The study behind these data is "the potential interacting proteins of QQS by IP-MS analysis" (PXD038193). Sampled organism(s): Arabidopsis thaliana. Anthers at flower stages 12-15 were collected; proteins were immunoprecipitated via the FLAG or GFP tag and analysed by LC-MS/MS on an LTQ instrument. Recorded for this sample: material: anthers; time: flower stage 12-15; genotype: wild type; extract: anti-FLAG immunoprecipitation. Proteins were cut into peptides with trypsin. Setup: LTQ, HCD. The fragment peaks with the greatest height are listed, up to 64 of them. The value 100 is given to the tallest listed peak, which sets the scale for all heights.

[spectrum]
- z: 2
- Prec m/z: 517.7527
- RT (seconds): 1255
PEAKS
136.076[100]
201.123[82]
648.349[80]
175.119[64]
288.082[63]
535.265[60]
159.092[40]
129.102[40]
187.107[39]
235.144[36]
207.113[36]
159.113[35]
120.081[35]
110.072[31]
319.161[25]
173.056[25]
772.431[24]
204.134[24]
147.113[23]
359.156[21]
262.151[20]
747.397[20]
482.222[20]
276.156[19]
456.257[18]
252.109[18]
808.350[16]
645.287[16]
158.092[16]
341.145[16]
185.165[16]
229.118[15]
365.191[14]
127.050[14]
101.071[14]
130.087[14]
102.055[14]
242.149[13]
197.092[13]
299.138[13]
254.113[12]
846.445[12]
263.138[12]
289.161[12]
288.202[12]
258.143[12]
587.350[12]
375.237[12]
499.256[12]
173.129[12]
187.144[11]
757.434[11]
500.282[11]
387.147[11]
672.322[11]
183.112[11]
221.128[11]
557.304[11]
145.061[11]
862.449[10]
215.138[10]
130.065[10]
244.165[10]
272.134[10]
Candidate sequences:
- GDDVIC(cam)ISR, 50%
- GDDVIC(cam)LSR, 50%
Observed mass: 1033.491 Da
Ion assignments for the first candidate: 648.349: y5, 175.119: y1, 288.082: b3, 535.265: y4, 173.056: b2, 359.156: a4, 262.151: y2, 482.222: b5-H2O, 158.092: y1-NH3, 375.237: y3, 387.147: b4, 145.061: a2, 862.449: y7